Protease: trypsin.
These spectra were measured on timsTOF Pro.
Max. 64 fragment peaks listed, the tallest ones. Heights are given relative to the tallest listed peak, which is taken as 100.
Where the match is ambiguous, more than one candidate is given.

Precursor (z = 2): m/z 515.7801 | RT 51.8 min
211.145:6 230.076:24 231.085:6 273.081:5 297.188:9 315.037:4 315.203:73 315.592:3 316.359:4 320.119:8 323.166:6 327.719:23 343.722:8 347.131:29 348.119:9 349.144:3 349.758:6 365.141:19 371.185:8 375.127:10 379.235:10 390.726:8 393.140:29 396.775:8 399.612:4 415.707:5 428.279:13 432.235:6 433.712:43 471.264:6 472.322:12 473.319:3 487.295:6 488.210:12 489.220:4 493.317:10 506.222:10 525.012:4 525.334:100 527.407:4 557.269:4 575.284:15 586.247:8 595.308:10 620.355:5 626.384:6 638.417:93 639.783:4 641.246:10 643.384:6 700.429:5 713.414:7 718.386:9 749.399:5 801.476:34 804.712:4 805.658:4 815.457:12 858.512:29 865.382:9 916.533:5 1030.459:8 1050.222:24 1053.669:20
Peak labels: 211.145: int IP; 230.076: b2; 297.188: y3-H2O; 315.203: y3; 365.141: a3; 375.127: b3-H2O; 379.235: int PLPA; 393.140: b3; 428.279: y4; 488.210: b4-H2O; 506.222: b4; 525.334: y5; 638.417: y6; 801.476: y7; 858.512: y8
Possible sequences:
#1 (+57.02)-DGYIPLPAK - 0.70
#2 D(+57.02)GYIPLPAK - 0.20
The fragments leave the site open.
Precursor neutral mass: 1029.546 Da